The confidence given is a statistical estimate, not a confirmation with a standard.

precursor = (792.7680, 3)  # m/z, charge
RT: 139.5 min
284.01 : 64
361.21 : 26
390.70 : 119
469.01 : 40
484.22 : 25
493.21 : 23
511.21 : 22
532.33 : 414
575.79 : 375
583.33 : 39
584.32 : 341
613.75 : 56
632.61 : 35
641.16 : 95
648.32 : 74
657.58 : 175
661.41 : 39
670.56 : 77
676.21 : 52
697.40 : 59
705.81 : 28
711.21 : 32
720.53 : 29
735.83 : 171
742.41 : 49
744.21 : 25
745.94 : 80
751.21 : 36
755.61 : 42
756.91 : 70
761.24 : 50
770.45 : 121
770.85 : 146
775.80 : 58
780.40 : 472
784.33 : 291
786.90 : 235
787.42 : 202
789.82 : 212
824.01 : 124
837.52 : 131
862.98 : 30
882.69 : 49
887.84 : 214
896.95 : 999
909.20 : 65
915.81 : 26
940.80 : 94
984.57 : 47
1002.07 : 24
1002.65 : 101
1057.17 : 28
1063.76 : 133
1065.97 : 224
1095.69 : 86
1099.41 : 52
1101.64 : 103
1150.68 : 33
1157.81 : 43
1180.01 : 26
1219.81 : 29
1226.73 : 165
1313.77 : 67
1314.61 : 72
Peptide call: SPIFIGHTELMSPEGPVPLQAR
P(correct): 99%
Runners-up: none
Modified residues: none; Formula: C107H170N28O31S; Calculated mass: 2375.2308 Da; Explained intensity: 61%; From protein: Cytoplasmic protein (dsmv_1995, S7TWT9); Position in protein: 49-70
Ion assignments: y7 2+ at 390.70 | y10 2+ at 532.33 | y11 2+ at 575.79 | y5 at 584.32 | y12 2+ at 641.16 | b12 2+ at 657.58 | b14 2+ at 770.85 | y7 at 780.40 | parent-H2O 3+ at 786.90 | b15-H2O 2+ at 789.82 | y8 at 837.52 | b17 2+ at 896.95 | b19 2+ at 1002.07 | y10 at 1063.76 | b20 2+ at 1065.97 | b10 at 1095.69 | b21 2+ at 1101.64 | y11 at 1150.68 | b11 at 1226.73 | b12 at 1313.77

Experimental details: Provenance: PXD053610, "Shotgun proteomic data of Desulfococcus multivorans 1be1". The sample material stems from Desulfococcus multivorans DSM 2059. The peptides result from digestion with trypsin. Data were collected on Bruker Daltonics amaZon series. The fragment scans are low resolution (about ±0.5 m/z).